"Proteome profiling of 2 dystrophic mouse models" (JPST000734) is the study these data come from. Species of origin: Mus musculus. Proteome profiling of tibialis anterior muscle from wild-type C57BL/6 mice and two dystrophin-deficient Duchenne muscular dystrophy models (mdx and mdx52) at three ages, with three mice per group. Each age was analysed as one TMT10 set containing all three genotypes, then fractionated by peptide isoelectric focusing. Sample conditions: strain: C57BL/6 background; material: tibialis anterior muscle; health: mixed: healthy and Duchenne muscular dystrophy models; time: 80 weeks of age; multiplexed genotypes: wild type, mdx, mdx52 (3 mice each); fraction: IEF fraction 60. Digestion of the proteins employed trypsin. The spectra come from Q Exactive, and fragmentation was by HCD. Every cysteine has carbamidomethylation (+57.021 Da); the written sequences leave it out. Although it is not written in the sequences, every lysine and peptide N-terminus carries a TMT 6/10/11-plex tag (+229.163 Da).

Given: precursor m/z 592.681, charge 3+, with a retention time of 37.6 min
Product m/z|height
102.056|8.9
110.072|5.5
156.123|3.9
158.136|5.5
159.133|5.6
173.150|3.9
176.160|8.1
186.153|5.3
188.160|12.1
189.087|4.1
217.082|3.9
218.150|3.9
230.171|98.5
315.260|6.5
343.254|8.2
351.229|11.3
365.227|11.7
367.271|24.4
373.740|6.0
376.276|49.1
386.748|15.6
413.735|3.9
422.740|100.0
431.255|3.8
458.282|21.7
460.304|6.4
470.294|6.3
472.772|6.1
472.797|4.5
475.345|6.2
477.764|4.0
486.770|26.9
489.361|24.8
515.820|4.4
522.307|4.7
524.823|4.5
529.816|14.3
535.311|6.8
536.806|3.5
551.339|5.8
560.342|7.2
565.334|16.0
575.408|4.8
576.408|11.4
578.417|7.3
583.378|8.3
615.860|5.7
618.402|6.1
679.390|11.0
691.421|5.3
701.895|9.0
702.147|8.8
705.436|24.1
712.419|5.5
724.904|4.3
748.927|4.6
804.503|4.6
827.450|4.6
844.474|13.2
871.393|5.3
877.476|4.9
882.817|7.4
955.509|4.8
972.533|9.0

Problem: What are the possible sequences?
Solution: {"RTLEDQVSELK": "99%"}

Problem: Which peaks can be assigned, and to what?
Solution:
| m/z | ion |
|---|---|
| 376.276 | y1 |
| 489.361 | y2 |
| 618.402 | y3 |
| 705.436 | y4 |
| 804.503 | y5 |
| 365.227 | b4^2+ |
| 844.474 | b5 |
| 422.740 | b5^2+ |
| 972.533 | b6 |
| 486.770 | b6^2+ |
| 470.294 | b2-NH3 |
| 583.378 | b3-NH3 |
| 712.419 | b4-NH3 |
| 827.450 | b5-NH3 |
| 413.735 | b5-H2O^2+ |
| 955.509 | b6-NH3 |
| 477.764 | b6-H2O^2+ |
| 189.087 | internal-SE-CO |
| 217.082 | internal-SE |
| 102.056 | imm E |
| 230.171 | cleaved tag |

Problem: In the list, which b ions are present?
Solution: b4, b5 and b6.